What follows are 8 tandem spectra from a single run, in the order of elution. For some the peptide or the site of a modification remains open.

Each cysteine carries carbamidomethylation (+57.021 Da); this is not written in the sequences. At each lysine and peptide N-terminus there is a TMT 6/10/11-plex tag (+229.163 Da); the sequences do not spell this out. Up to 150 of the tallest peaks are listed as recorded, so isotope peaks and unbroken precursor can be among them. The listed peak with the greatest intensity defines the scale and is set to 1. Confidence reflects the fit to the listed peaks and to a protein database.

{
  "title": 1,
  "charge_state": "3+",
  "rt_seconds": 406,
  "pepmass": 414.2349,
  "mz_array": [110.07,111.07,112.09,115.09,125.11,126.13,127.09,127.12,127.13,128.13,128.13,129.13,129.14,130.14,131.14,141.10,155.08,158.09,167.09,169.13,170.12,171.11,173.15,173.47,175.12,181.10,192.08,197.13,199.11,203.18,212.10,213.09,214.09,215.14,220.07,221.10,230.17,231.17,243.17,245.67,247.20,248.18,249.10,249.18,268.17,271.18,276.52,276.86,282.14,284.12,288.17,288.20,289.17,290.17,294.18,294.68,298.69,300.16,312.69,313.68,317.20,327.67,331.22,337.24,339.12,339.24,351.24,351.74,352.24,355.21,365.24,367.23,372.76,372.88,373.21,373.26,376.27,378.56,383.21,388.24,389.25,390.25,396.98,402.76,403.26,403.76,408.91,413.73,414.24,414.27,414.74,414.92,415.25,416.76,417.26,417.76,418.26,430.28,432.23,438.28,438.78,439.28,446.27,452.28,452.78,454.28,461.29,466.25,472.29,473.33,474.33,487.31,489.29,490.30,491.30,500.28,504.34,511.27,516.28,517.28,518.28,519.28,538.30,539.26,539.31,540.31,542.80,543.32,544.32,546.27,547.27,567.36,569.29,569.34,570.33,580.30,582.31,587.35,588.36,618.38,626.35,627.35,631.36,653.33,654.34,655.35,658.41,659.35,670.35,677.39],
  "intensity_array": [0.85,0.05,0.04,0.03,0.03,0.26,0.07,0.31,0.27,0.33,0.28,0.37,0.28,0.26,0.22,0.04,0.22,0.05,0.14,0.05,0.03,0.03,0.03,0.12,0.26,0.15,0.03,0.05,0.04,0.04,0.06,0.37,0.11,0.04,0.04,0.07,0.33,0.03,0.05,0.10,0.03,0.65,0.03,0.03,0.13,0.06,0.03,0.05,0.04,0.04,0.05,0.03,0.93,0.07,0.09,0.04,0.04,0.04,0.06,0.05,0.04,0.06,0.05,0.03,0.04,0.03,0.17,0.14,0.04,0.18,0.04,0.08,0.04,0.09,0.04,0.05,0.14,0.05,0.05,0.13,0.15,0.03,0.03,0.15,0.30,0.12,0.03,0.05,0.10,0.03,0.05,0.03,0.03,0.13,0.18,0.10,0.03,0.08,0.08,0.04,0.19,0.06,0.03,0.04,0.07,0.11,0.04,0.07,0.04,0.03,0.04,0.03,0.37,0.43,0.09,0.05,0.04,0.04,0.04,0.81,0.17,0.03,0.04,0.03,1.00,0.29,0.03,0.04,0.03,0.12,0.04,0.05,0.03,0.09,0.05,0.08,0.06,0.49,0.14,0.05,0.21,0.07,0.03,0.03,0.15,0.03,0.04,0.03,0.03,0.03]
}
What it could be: {"TGEHPTTIR": "85%"}
Share of listed intensity explained: 45%
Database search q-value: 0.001
Annotation: immonium H = 110.07, b(3) = 517.28, y(5) = 587.35, y(4) = 490.30, a(3) = 489.29, reporter = 129.13, cleaved tag = 230.17, reporter = 128.13, reporter = 127.12, reporter = 128.13, reporter = 129.14, reporter = 127.13, reporter = 126.13, y(1) = 175.12, reporter = 130.14, reporter = 131.14, a(4) = 626.35, b(3) isotope = 518.28, y(3) = 389.25, b(4) = 654.34, y(5) isotope = 588.36, b(2) = 388.24, y(4) isotope = 491.30, y(5)^2 = 294.18, y(5)-H2O = 569.34, a(4) isotope = 627.35, b(4)^2 = 327.67, y(2)-NH3 = 271.18, y(1)-NH3 = 158.09, immonium H isotope = 111.07, y(5)-NH3 = 570.33, b(1) = 331.22, y(5)^2 isotope = 294.68, internal PTT-H2O = 282.14, internal PTT = 300.16, y(4)-H2O = 472.29, immonium R-NH3 = 112.09, y(3) isotope = 390.25, b(4) isotope = 655.35, cleaved tag isotope = 231.17, b(3) 2nd isotope = 519.28, y(2) = 288.20

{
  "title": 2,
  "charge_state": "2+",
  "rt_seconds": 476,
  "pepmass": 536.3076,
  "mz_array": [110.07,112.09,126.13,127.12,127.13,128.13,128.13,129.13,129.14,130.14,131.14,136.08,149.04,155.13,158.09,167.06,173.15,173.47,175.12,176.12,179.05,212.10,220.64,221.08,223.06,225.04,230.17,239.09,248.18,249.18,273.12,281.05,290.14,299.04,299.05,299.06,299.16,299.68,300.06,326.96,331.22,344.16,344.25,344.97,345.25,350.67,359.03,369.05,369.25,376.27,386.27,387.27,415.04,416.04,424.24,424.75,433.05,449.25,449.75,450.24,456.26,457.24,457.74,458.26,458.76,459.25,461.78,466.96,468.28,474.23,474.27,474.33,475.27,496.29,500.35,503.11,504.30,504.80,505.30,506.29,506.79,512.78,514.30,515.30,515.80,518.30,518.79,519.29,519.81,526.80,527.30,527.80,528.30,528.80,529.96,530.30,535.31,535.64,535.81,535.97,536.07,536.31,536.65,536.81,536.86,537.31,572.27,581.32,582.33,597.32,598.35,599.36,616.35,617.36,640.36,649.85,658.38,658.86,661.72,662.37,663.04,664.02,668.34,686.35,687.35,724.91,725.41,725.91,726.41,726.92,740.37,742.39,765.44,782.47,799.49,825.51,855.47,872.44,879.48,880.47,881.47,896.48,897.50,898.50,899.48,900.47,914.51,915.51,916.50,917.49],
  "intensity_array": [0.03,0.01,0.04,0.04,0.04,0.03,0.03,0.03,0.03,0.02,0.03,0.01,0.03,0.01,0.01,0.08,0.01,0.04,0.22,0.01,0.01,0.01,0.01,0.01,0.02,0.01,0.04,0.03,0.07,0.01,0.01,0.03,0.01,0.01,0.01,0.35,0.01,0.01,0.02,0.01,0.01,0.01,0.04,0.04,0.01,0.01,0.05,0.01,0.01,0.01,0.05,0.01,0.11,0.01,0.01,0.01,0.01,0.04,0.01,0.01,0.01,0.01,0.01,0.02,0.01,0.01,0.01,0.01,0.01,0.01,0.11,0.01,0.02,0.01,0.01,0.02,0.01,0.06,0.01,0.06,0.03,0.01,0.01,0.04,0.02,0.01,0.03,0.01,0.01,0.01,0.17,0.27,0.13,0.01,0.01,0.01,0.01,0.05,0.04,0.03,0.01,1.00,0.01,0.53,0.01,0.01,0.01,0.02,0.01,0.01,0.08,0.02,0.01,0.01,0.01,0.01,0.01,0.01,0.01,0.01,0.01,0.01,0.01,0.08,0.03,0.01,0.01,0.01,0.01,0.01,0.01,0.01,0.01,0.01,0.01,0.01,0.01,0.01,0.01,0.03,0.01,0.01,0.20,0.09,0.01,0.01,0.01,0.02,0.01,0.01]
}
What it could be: not identified

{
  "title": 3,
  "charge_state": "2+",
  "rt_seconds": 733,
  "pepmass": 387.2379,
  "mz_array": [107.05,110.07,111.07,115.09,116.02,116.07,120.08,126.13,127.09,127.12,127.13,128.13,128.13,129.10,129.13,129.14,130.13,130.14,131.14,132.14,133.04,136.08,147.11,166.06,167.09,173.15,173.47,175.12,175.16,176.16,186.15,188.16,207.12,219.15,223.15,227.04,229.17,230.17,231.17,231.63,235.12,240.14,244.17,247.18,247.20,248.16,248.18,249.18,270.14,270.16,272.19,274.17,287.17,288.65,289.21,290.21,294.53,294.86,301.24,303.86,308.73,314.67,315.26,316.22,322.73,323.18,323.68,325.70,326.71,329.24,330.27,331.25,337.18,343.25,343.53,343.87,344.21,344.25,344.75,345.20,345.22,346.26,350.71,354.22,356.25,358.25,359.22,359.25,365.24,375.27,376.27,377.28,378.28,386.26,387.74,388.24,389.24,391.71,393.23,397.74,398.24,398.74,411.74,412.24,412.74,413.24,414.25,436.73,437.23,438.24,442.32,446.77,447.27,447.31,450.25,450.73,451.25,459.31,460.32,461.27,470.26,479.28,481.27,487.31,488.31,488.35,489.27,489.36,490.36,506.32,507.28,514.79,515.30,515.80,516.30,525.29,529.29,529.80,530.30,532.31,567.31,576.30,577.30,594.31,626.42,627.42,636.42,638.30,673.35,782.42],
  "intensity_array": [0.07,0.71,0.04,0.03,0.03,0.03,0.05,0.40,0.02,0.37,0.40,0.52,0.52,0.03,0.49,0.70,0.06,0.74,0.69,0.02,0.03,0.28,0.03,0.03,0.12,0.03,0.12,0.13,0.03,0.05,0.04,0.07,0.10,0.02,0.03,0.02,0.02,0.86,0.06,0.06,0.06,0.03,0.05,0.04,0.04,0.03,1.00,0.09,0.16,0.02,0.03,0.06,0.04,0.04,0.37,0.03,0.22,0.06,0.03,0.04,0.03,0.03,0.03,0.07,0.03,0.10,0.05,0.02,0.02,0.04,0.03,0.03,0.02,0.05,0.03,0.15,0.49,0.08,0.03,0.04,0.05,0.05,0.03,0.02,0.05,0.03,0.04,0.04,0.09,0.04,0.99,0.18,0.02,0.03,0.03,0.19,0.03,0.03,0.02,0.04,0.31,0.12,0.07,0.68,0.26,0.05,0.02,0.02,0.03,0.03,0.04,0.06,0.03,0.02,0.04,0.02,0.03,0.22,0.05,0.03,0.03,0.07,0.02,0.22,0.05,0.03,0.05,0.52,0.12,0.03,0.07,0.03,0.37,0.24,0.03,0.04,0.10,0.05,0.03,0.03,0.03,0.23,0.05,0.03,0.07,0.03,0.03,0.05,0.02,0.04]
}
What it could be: no peptide assigned

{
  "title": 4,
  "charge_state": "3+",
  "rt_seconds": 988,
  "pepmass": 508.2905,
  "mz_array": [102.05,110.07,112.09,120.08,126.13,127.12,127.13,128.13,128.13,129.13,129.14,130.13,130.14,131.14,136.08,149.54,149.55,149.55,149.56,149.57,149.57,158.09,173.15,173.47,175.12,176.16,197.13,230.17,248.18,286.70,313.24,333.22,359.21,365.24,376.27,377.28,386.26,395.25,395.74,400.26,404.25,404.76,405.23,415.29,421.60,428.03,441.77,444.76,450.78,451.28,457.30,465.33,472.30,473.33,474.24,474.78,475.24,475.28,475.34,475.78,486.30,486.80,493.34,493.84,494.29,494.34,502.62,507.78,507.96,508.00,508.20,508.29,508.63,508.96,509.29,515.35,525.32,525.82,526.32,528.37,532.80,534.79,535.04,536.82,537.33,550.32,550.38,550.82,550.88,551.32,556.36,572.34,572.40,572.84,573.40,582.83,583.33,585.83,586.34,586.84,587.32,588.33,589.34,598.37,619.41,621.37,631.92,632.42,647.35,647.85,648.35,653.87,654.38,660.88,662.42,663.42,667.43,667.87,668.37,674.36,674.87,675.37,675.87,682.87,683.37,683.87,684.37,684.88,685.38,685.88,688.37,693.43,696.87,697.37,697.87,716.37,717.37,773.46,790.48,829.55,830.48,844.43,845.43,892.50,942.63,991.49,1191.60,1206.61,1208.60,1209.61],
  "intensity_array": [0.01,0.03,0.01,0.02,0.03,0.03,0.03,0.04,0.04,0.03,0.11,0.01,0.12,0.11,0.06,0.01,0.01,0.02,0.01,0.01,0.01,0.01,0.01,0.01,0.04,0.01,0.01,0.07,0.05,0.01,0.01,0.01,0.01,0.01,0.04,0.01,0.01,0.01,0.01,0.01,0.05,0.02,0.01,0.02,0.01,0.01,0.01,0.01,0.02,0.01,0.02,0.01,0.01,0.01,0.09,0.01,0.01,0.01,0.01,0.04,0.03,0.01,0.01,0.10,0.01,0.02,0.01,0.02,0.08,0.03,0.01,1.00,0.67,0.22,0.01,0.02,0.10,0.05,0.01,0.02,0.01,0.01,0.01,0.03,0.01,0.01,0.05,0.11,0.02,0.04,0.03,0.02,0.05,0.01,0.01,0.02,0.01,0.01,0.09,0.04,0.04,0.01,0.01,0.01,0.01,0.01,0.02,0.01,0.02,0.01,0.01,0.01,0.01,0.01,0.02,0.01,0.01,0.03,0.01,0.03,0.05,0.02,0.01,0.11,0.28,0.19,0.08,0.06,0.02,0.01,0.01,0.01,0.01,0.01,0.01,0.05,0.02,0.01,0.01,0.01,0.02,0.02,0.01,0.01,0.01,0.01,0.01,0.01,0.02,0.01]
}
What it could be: {"EDIEQFKR": "95%"}
Share of listed intensity explained: 55%
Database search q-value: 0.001
Annotation: precursor^3 = 508.29, precursor^3 isotope = 508.63, precursor^3 2nd isotope = 508.96, reporter = 130.14, reporter = 129.14, reporter = 131.14, y(6)^2 = 525.32, b(2) = 474.24, cleaved tag = 230.17, y(4)^2 = 404.25, b(4) = 716.37, y(6)^2 isotope = 525.82, b(3) = 587.32, y(1) = 175.12, reporter = 128.13, reporter = 128.13, reporter = 129.13, reporter = 126.13, reporter = 127.13, reporter = 127.12, y(3)-NH3 = 662.42, y(7)^2 = 582.83, y(4)^2 isotope = 404.76, y(2)-NH3 = 515.35, immonium F = 120.08, b(5) = 844.43, b(4) isotope = 717.37, precursor^3 3rd isotope = 509.29, b(2) isotope = 475.24, b(1) = 359.21, y(7)^2 isotope = 583.33, a(4) = 688.37, b(3) isotope = 588.33, immonium E = 102.05, y(4)-NH3 = 790.48, precursor-NH3^3 = 502.62, y(6)^2 2nd isotope = 526.32, y(3)-NH3 isotope = 663.42, y(1)-NH3 = 158.09, b(5) isotope = 845.43, reporter = 130.13, immonium R-NH3 = 112.09, b(6) = 991.49, y(4)-NH3^2 = 395.74

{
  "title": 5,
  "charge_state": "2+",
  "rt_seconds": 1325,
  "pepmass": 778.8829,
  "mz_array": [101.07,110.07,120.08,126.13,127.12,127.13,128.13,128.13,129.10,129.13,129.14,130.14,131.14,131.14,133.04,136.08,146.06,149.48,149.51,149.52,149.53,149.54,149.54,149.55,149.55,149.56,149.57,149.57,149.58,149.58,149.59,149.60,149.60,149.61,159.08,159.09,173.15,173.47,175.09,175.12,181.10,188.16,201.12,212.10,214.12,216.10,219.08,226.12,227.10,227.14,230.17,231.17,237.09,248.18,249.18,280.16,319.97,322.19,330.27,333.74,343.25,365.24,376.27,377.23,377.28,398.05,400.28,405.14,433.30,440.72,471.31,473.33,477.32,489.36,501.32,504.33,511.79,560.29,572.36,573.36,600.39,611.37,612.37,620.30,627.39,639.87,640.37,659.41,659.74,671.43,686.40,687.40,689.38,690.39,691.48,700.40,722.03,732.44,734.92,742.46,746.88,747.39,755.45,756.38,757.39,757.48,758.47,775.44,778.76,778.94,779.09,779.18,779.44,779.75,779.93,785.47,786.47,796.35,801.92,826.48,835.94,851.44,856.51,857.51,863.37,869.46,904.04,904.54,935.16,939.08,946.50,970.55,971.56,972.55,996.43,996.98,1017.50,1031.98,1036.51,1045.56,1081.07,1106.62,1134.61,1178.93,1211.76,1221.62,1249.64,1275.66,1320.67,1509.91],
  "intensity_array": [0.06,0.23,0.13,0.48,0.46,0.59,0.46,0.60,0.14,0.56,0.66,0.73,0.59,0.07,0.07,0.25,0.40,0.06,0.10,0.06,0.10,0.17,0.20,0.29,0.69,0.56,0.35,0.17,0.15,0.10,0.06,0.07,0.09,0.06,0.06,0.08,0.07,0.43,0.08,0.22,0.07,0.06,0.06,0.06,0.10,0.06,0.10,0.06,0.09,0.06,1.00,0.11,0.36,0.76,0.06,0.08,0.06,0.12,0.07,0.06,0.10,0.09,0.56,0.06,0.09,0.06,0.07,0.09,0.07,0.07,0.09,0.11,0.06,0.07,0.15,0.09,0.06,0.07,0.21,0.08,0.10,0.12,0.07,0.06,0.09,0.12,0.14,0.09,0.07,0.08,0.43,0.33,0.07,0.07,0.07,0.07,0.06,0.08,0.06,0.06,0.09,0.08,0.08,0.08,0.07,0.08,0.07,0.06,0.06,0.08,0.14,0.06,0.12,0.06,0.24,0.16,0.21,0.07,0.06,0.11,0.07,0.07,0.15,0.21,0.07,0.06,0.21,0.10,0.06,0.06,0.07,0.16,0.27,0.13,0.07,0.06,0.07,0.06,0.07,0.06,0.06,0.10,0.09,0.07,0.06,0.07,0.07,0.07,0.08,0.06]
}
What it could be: unidentified

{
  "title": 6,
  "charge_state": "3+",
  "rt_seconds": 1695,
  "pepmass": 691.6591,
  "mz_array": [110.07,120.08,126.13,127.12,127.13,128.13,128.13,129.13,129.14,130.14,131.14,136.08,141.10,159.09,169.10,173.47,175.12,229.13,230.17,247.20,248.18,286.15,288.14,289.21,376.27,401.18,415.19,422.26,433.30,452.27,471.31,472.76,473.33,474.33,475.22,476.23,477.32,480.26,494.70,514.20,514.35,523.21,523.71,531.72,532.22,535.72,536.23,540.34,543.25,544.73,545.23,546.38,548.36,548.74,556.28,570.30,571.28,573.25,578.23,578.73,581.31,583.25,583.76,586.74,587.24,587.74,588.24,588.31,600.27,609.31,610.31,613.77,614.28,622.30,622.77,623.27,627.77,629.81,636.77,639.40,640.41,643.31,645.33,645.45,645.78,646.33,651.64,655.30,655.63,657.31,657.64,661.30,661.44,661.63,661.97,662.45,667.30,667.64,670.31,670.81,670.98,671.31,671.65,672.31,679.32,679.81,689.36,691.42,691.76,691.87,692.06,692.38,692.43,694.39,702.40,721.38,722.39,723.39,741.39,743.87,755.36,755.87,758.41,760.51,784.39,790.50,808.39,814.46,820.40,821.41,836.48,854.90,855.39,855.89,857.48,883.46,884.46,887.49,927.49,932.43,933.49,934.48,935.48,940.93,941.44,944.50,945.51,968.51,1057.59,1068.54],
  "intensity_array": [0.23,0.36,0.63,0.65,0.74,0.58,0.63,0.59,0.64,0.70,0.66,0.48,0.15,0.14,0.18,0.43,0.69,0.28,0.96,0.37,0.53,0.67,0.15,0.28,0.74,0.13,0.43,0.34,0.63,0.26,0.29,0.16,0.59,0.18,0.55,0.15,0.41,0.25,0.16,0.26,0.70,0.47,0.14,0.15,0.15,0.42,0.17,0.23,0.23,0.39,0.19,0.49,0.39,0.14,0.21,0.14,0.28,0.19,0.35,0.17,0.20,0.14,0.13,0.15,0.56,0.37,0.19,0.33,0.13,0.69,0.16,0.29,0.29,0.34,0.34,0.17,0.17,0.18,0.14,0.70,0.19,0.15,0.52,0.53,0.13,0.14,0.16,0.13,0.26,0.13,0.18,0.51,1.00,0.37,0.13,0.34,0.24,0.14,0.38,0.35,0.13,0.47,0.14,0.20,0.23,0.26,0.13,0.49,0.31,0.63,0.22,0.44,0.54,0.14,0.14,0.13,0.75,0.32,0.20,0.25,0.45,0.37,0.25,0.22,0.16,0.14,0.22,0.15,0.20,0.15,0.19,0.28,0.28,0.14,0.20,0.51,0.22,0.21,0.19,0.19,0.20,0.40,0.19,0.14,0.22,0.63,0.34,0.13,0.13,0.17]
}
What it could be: none found

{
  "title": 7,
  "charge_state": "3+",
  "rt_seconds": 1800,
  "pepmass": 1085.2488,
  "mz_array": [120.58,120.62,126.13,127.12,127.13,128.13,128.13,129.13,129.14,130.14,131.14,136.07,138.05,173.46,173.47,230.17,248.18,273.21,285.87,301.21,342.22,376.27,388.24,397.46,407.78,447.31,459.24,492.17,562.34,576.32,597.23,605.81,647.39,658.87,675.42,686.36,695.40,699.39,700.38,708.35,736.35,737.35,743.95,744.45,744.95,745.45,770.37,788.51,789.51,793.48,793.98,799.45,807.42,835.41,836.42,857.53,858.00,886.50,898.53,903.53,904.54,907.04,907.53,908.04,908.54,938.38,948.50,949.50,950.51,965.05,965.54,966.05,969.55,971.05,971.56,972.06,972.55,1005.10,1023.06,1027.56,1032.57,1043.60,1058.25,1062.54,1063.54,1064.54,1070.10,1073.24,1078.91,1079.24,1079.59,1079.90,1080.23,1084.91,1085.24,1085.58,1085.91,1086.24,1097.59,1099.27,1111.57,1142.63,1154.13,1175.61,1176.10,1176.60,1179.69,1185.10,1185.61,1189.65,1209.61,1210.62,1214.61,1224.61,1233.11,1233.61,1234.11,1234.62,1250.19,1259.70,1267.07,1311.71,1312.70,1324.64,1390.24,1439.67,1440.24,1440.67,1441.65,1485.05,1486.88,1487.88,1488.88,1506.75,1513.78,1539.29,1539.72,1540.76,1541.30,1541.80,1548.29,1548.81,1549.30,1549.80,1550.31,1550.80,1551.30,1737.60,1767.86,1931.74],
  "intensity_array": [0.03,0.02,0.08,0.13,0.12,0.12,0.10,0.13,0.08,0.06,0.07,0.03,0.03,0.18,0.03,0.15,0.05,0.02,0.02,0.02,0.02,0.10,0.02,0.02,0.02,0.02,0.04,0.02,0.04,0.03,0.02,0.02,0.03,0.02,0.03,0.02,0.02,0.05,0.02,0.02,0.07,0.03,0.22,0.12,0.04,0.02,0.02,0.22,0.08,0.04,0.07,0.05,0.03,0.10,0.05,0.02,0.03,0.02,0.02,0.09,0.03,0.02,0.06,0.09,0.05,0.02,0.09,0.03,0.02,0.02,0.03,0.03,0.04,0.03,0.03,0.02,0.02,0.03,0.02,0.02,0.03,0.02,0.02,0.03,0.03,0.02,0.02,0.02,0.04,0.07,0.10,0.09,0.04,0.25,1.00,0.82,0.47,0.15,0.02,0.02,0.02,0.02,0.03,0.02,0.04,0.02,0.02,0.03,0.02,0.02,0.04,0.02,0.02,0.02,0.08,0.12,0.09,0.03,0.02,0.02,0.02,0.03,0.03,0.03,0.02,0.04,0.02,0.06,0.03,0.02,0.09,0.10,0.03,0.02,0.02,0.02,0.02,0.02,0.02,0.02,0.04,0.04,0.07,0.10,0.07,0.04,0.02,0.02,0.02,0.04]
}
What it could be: unidentified

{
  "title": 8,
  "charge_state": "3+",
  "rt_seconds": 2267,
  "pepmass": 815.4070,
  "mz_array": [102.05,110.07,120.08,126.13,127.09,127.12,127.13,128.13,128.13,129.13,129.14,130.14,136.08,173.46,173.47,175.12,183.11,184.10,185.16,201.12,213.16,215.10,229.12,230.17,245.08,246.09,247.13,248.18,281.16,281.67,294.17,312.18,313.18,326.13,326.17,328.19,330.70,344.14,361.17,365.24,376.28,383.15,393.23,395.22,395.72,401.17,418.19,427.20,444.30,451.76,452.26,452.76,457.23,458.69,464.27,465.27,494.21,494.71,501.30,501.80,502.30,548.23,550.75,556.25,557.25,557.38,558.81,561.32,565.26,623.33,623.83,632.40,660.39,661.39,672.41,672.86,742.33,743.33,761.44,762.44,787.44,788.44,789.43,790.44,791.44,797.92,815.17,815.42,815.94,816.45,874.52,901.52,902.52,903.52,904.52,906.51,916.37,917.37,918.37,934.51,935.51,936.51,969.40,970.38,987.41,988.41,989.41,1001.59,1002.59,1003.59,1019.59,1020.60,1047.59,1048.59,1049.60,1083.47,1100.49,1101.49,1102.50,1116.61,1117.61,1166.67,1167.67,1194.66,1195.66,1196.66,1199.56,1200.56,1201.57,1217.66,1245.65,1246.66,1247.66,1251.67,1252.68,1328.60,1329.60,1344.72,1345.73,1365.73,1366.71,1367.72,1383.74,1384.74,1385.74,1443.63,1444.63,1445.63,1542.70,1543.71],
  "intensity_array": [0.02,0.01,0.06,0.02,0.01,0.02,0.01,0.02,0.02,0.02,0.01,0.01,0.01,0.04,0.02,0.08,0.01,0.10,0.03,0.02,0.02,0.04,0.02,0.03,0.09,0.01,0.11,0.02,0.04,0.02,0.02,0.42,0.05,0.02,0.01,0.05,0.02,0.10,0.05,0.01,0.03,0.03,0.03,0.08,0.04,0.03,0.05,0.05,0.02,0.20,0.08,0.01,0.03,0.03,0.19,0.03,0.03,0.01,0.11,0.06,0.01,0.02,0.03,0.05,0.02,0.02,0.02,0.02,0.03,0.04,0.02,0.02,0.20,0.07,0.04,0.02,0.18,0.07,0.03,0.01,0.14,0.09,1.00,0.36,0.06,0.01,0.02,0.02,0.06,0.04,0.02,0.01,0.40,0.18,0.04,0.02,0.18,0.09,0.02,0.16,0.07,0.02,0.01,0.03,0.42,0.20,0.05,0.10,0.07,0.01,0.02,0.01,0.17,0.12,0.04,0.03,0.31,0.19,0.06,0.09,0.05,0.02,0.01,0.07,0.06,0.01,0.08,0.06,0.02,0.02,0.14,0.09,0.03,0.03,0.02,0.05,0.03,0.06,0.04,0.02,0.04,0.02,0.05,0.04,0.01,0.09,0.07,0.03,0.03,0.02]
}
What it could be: no peptide assigned

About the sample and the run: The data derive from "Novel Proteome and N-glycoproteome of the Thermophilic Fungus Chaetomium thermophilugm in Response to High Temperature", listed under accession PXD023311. The specimen is from Thermochaetoides thermophila. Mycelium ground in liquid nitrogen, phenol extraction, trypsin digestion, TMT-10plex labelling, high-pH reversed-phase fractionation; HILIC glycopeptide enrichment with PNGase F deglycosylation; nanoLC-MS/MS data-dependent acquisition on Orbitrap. Protease for the digest: trypsin. Data were collected with HCD fragmentation on Q Exactive Plus.